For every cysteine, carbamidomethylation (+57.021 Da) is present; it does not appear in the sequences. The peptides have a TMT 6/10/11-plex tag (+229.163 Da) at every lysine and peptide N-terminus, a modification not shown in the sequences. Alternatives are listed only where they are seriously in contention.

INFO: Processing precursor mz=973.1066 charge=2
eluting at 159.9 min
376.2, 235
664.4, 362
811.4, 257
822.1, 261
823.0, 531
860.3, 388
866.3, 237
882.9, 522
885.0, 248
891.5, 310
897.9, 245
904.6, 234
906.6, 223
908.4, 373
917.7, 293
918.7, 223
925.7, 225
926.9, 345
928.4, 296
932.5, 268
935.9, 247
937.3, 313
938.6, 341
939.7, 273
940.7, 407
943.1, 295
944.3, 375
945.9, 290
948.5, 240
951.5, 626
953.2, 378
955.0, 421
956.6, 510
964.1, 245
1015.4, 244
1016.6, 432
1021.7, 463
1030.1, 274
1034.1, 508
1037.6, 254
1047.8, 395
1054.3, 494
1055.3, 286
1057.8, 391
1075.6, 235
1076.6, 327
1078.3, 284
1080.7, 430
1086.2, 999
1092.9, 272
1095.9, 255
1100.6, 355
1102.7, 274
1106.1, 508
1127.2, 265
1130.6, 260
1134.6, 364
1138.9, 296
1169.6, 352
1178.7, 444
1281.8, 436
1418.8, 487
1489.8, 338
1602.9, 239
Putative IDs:
1) IIAHFLIQQYLK	0.99
Modified residues: only the fixed ones
Calculated mass: 1944.1966 Da
Precursor mass error: +1.0 ppm
Intensity explained: 18%
Bonds covered: 8 of 11
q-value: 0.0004
Taxon: Homo sapiens
Precursor neutral mass: 1944.199 Da
Peak labels:
ion	m/z
y9	1418.8
y6	1021.7
y8	1281.8
y5	908.4
y7	1134.6
b4	664.4
y10	1489.8
b5	811.4
b7	1037.6
precursor-H2O^2+	964.1
y11	1602.9
y1	376.2

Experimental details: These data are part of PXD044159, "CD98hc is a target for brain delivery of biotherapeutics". The sample was taken from Homo sapiens. The protease here was trypsin. The instrument in this experiment was Orbitrap Fusion; ions were fragmented by CID. MS2 resolution: low (0.5 m/z tolerance).